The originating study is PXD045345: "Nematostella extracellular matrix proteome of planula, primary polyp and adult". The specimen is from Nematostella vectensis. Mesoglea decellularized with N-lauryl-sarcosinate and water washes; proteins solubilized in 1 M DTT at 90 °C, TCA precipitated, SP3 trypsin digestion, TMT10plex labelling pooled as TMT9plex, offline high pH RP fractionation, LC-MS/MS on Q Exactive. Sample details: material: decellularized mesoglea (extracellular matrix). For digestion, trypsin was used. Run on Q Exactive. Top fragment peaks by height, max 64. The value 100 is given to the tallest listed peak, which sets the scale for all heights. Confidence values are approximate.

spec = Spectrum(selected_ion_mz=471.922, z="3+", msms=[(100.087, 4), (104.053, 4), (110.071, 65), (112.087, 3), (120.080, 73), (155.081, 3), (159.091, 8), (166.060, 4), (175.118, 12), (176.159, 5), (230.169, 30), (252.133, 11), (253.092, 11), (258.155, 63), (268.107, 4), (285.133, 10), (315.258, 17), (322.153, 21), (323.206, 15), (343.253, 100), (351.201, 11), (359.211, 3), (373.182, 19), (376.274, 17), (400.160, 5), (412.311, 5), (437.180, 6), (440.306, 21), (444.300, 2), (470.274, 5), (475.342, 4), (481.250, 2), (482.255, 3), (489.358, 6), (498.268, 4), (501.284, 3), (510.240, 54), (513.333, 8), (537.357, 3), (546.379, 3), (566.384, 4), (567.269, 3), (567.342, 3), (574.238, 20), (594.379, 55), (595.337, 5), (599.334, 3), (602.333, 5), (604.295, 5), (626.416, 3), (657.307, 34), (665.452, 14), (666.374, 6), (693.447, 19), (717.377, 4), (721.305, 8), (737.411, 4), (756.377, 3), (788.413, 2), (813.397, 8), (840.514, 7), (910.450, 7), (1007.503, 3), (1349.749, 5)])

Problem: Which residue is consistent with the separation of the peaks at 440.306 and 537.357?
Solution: A residue mass of 97.053, that of proline (P), matches the observed gap of 97.051.

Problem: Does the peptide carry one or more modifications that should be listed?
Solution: Yes. To report: a TMT 6/10/11-plex tag on the N-terminus and oxidation on M9.

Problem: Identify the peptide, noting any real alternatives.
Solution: [TMT6plex]-LPPGVFHDM[Oxidation]R
Confidence: 99%
Other possibilities: n/a

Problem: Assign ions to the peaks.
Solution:
- 104.053: M immonium
- 110.071: H immonium
- 112.087: R-NH3 immonium
- 120.080: F immonium
- 155.081: int. PG
- 175.118: y1+
- 230.169: tag ion
- 252.133: int. PPG
- 253.092: int. HD
- 258.155: y2-CH4SO+
- 285.133: int. FH
- 315.258: a1+
- 322.153: y2+
- 343.253: b1+
- 351.201: int. PPGV
- 373.182: y3-CH4SO+
- 400.160: int. FHD
- 412.311: a2+
- 437.180: y3+
- 440.306: b2+
- 498.268: int. PPGVF
- 510.240: y4-CH4SO+
- 537.357: b3+
- 566.384: a4+
- 574.238: y4+
- 594.379: b4+
- 657.307: y5-CH4SO+
- 665.452: a5+
- 693.447: b5+
- 721.305: y5+
- 756.377: y6-CH4SO+
- 813.397: y7-CH4SO+
- 840.514: b6+
- 910.450: y8-CH4SO+
- 1007.503: y9-CH4SO+

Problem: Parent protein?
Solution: SCP domain-containing protein (NEMVEDRAFT_v1g207413, A7S661), residues 69 to 78.

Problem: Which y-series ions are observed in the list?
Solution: y1, y2, y3, y4 and y5.

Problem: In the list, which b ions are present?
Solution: b1, b2, b3, b4, b5 and b6.